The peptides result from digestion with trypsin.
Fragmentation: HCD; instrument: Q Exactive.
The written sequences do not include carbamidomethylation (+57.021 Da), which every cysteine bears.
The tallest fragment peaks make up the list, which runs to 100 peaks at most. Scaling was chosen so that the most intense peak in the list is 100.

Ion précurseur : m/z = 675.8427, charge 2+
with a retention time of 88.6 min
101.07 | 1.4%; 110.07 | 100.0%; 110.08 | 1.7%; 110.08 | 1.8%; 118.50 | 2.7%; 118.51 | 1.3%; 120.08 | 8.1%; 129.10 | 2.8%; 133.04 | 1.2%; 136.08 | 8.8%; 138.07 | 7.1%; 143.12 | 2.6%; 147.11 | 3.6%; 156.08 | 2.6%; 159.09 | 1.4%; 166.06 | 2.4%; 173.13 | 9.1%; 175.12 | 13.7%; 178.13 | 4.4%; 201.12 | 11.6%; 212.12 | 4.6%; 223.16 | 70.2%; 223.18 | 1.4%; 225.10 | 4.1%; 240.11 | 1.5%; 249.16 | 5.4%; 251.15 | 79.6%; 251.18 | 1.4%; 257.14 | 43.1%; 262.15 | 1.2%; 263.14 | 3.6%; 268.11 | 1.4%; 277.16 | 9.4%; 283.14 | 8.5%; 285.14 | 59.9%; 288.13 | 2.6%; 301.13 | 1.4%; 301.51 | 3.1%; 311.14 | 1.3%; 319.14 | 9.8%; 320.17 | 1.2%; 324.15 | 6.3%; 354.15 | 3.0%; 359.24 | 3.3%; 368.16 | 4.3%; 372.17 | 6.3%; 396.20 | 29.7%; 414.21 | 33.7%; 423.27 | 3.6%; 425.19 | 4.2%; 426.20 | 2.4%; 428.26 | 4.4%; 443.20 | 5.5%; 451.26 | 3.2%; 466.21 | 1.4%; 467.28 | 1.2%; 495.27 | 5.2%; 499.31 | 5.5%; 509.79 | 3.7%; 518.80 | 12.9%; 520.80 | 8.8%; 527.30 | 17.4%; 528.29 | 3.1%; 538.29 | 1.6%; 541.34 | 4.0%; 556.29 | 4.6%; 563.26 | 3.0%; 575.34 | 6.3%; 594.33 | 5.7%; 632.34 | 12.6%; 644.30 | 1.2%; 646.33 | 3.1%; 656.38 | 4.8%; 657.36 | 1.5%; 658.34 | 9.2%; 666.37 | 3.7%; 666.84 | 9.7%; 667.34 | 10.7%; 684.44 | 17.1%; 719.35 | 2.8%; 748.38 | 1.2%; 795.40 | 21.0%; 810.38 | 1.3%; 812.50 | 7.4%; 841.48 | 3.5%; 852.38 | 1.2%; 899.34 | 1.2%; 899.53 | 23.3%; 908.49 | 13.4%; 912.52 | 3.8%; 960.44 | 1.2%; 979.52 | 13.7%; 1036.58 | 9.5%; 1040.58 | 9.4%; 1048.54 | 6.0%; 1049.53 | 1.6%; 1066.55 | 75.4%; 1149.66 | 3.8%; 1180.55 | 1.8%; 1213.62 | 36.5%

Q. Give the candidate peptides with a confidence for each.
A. HFSALYGSEALR
Assignment confidence: 0.99

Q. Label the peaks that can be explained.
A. y1 = 175.12, y3 = 359.24, y6 = 632.34, y7 = 795.40, y8 = 908.49, y9 = 979.52, y10 = 1066.55, y11 = 1213.62, b2 = 285.14, b3 = 372.17, b4 = 443.20, b5 = 556.29, b6 = 719.35, y10-18 = 1048.54, y10-17 = 1049.53, b3-18 = 354.15, b4-18 = 425.19, a2 = 257.14, a5 = 528.29, prec-18(2+) = 666.84, prec-17(2+) = 667.34, int LY-28 = 249.16, int LY = 277.16, immonium H = 110.07, immonium F = 120.08, immonium Y = 136.08
Likely co-fragmented peptide: TVLHSQPIVSIR (2+, m/z 675.40): b2 = 201.12, b4 = 451.26, y6 = 684.44, y7 = 812.50, y8 = 899.53